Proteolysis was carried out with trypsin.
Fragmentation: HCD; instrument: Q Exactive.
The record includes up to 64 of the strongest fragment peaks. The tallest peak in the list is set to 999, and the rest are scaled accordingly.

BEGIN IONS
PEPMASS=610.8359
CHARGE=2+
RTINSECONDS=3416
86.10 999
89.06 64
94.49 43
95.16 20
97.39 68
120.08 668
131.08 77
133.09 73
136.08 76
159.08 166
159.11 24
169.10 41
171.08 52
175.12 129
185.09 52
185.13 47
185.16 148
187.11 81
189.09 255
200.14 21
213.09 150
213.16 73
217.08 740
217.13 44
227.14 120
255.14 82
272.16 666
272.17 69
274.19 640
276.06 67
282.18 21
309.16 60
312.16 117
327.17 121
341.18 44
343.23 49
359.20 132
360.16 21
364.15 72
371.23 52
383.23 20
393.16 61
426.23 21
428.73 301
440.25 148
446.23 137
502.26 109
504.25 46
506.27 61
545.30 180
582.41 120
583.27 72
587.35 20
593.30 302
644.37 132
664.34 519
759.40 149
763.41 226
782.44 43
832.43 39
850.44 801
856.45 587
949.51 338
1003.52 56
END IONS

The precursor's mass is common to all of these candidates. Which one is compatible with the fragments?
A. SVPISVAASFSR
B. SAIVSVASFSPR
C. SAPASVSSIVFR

Answer: B
Looking at matched b and y ions, we get 2 for A, 11 for B and 3 for C.

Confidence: confident
Peak assignments:
- 86.10: imm L/I
- 120.08: imm F
- 131.08: a2
- 159.08: b2
- 159.11: int. VS-CO
- 169.10: int. VS-H2O
- 175.12: y1
- 185.09: int. SP
- 185.13: int. AI
- 185.16: int. IV-CO
- 187.11: int. VS
- 213.16: int. IV
- 255.14: y2-NH3
- 272.16: b3
- 272.17: y2
- 343.23: a4
- 359.20: y3
- 371.23: b4
- 440.25: b5-H2O
- 506.27: y4
- 593.30: y5
- 664.34: y6
- 763.41: y7
- 832.43: y8-H2O
- 850.44: y8